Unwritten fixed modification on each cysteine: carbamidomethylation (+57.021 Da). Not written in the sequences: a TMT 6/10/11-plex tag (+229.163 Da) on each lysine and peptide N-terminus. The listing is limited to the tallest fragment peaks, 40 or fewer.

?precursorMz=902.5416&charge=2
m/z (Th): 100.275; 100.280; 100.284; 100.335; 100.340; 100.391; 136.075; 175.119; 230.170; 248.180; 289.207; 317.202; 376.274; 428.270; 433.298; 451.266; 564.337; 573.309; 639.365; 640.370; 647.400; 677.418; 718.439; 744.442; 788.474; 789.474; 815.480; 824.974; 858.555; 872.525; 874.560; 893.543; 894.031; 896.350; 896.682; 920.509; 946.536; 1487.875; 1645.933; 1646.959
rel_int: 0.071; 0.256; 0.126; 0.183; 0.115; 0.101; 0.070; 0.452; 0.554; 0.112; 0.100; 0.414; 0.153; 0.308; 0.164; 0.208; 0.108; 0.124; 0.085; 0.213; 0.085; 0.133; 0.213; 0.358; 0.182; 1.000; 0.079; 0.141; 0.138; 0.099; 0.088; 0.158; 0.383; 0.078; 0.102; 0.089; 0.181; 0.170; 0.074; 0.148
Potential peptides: {"SPSKPGLVEYLR": "very likely, 90%"}
Theoretical neutral mass: 1803.0660 Da; Error: +1.5 ppm; Matched intensity: 38%; Backbone bonds with an ion: 4 of 11; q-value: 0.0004; Order not fixed by the main ion series: P2-K4, P5-E9, Y10-L11
Labelled peaks:
| m/z | ion |
|---|---|
| 230.170 | intact tag |
| 175.119 | y1 |
| 317.202 | b1 |
| 894.031 | precursor-NH3++ |
| 744.442 | y11++ |
| 451.266 | y3 |
| 946.536 | y8 |
| 1487.875 | y11 |
| 289.207 | a1 |
| 815.480 | b11++ |
| 136.075 | Y immonium |

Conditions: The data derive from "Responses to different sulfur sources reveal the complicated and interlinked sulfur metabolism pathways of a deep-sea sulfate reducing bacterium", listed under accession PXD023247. The biological source of the sample is Oceanidesulfovibrio marinus. Experimental condition: run type: fraction series; strain: CS1; material: cells. The digestion used trypsin. Instrument and fragmentation method: Q Exactive Plus, HCD.